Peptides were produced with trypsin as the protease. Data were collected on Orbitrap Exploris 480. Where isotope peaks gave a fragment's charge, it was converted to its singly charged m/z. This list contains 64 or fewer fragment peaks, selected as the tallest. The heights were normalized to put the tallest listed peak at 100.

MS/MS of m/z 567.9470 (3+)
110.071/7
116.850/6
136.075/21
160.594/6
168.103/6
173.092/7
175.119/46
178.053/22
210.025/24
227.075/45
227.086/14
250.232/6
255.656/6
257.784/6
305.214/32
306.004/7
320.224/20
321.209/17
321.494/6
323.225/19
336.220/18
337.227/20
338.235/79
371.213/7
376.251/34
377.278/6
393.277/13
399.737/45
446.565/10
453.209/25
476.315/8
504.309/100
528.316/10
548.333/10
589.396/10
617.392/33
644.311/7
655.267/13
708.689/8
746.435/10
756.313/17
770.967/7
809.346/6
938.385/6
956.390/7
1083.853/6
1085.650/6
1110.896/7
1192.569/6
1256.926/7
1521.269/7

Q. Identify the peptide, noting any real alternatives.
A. [+304.2071]-AQIEEATSDYDR - 0.99

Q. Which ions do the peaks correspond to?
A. 175.12 y1, 453.21 y3, 655.27 y5, 756.31 y6, 956.39 y8, 376.25 b1, 504.31 b2, 617.39 b3, 746.44 b4, 809.35 y7-H2O, 938.39 y8-H2O, 476.32 a2, 589.40 a3, 136.08 immonium Y, 305.21 intact tag